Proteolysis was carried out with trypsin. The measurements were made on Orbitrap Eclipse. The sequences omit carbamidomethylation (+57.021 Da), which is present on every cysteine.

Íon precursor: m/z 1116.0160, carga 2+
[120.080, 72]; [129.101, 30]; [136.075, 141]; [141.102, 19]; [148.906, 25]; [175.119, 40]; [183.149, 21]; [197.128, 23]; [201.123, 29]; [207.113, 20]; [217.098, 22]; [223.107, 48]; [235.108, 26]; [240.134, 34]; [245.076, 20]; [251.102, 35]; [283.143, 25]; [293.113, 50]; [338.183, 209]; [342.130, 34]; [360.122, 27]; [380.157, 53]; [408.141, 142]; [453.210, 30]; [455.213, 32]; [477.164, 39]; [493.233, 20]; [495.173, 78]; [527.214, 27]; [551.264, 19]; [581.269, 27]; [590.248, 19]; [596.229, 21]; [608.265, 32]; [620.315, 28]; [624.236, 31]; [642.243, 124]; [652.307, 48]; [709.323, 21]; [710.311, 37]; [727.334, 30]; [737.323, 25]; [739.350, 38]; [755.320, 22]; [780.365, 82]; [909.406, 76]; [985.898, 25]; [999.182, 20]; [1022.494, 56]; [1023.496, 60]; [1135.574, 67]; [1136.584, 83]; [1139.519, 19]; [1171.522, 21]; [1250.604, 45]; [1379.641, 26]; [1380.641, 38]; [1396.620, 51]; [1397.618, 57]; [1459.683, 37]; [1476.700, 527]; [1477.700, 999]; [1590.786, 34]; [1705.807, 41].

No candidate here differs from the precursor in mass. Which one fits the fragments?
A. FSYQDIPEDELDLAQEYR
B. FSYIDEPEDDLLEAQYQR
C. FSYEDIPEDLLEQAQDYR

C, peptide FSYEDIPEDLLEQAQDYR. Tally of matched b and y ions: 8 for A, 7 for B and 16 for C.

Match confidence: 0.99
Peaks accounted for: 175.119 is y1, 338.183 is y2, 453.210 is y3, 581.269 is y4, 652.307 is y5, 780.365 is y6, 909.406 is y7, 1022.494 is y8, 1135.574 is y9, 1250.604 is y10, 1379.641 is y11, 1476.700 is y12, 235.108 is b2, 527.214 is b4, 642.243 is b5, 755.320 is b6, 1459.683 is y12-NH3, 217.098 is b2-H2O, 380.157 is b3-H2O, 624.236 is b5-H2O, 737.323 is b6-H2O, 207.113 is a2, 727.334 is a6, 223.107 is int SY-CO, 245.076 is int ED, 251.102 is int SY, 293.113 is int YE, 342.130 is int PED, 408.141 is int YED, 455.213 is int EDIP, 495.173 is int SYED, 120.080 is immonium F, 136.075 is immonium Y, 1023.496 is y8 iso1, 1136.584 is y9 iso1, 1380.641 is y11 iso1